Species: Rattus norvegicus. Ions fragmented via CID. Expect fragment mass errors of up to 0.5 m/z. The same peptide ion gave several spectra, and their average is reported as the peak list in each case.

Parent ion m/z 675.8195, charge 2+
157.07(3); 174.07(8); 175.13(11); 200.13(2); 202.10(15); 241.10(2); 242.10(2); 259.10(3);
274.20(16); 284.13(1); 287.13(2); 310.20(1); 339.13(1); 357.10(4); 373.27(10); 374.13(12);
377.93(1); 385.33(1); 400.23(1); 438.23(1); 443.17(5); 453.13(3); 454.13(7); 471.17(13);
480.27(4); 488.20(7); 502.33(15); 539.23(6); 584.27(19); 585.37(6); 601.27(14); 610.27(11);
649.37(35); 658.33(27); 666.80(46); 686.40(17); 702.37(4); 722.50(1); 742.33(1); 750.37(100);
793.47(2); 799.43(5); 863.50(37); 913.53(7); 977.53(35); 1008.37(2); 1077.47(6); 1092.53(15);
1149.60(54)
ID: NSGDNLTM[Oxidation]EVVR
Match confidence: 99%
Mods: oxidation on M8
Formula: C53H91N17O22S
Calculated monoisotopic mass: 1349.6245 Da
Bonds covered: 10 of 11
Stretches of unproven order: N1-S2
Peak labels:
157.07(3) y1-H2O; 174.07(8) a2; 175.13(11) y1; 200.13(2) unknown; 202.10(15) b2; 241.10(2) b3-H2O; 242.10(2) b3-NH3; 259.10(3) b3;
274.20(16) y2; 284.13(1) unknown; 287.13(2) unknown; 310.20(1) unknown; 339.13(1) unknown; 357.10(4) b4-NH3; 373.27(10) y3; 374.13(12) b4;
377.93(1) unknown; 385.33(1) unknown; 400.23(1) unknown; 438.23(1) unknown; 443.17(5) unknown; 453.13(3) unknown; 454.13(7) unknown; 471.17(13) b5-NH3;
480.27(4) y8-H2O²⁺; 488.20(7) b5; 502.33(15) y4; 539.23(6) unknown; 584.27(19) b6-NH3; 585.37(6) b6-NH3+i; 601.27(14) b6; 610.27(11) y11-H2O²⁺ or y11-NH3²⁺;
649.37(35) y5; 658.33(27) unknown; 666.80(46) precursor-H2O²⁺; 686.40(17) unknown; 702.37(4) b7; 722.50(1) unknown; 742.33(1) unknown; 750.37(100) y6;
793.47(2) unknown; 799.43(5) unknown; 863.50(37) y7; 913.53(7) unknown; 977.53(35) y8; 1008.37(2) unknown; 1077.47(6) b10; 1092.53(15) y9;
1149.60(54) y10